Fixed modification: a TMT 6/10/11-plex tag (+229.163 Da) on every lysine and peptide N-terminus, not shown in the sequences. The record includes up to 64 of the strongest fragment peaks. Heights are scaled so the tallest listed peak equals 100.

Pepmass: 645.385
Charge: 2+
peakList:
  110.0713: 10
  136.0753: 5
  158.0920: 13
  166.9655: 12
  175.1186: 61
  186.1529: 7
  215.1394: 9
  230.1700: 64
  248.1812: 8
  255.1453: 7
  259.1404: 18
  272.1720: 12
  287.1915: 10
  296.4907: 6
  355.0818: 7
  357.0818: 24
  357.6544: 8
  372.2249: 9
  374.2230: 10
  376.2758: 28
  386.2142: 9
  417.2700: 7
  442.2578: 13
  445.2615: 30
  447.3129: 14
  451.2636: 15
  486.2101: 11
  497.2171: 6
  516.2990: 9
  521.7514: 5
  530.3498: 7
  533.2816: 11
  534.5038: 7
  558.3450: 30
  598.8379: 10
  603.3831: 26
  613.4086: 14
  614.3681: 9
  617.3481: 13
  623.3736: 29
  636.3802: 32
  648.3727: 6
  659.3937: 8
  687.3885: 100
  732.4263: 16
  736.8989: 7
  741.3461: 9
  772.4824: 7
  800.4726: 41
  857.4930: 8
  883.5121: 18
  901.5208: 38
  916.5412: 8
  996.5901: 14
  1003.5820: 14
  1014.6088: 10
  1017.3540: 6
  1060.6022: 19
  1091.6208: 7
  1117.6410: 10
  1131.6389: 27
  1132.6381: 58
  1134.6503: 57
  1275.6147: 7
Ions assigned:
- y_1-NH3, 158.0920
- y_1, 175.1186
- internal IT, 215.1394
- intact tag, 230.1700
- y_2-NH3, 259.1404
- b_1, 287.1915
- y_3-NH3, 372.2249
- b_2, 374.2230
- a_3, 417.2700
- b_3, 445.2615
- a_4, 530.3498
- b_4, 558.3450
- y_5, 603.3831
- precursor-H2O(2+), 636.3802
- a_5, 659.3937
- b_5, 687.3885
- y_6, 732.4263
- a_6, 772.4824
- b_6, 800.4726
- b_7-H2O, 883.5121
- b_7, 901.5208
- y_8, 916.5412
- b_8-H2O, 996.5901
- y_9, 1003.5820
- b_8, 1014.6088
Peptide matches:
* GSALEITLTR: 99%
PTMs: only the fixed ones
Molecular formula: C53[13C]4H101N14[15N]O18
Matched intensity: 53%
Precursor neutral mass: 1288.755 Da
Residues whose order the peaks leave open: none

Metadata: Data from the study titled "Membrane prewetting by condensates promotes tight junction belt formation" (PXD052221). Organism: Canis lupus familiaris. Experimental condition: strain: MDCK-II. The protease here was trypsin. The spectra were recorded on Orbitrap Fusion Lumos.